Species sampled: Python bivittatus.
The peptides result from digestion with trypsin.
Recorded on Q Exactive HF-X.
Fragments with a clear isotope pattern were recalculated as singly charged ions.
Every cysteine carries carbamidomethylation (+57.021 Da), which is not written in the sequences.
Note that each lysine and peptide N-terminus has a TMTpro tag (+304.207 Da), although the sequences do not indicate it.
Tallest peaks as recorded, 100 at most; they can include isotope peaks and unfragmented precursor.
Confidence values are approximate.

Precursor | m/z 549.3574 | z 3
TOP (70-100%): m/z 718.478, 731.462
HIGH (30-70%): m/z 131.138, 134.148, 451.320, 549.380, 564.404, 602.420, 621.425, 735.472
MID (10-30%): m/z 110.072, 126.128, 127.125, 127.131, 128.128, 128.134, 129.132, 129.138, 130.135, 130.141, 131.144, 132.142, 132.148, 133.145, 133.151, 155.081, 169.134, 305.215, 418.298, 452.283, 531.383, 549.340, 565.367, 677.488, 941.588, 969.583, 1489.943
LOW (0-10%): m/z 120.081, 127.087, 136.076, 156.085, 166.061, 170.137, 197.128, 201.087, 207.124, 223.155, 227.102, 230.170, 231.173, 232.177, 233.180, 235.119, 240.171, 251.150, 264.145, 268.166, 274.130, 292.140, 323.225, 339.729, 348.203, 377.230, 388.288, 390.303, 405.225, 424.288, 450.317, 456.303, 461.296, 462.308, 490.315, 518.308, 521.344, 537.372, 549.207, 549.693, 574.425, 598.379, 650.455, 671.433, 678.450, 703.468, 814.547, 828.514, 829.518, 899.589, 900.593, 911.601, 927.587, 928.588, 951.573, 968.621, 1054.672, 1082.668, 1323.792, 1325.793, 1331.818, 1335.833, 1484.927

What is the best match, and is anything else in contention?
1. FLLGPHLLK, near certain

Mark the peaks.
451.320 = y1, 564.404 = y2, 677.488 = y3, 814.547 = y4, 911.601 = y5, 456.303 = y5++, 968.621 = y6, 452.283 = b1, 565.367 = b2, 678.450 = b3, 735.472 = b4, 969.583 = b6, 1082.668 = b7, 598.379 = b8++, 951.573 = b6-H2O, 424.288 = a1, 537.372 = a2, 650.455 = a3, 941.588 = a6, 1054.672 = a7, 268.166 = int LGP, 292.140 = int GPH, 348.203 = int PHL, 405.225 = int LGPH, 110.072 = imm(H), 120.081 = imm(F), 305.215 = whole tag, 126.128 = reporter ion, 127.125 = reporter ion, 127.131 = reporter ion, 128.128 = reporter ion, 128.134 = reporter ion, 129.132 = reporter ion, 129.138 = reporter ion, 130.135 = reporter ion, 130.141 = reporter ion, 131.138 = reporter ion, 131.144 = reporter ion, 132.142 = reporter ion, 132.148 = reporter ion, 133.145 = reporter ion, 133.151 = reporter ion, 134.148 = reporter ion

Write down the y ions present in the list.
y1, y2, y3, y4, y5 and y6.

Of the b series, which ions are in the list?
b1, b2, b3, b4, b6, b7 and b8.

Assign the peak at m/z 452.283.
That peak, m/z 452.283, is b1: the first residue (F), charge 1+.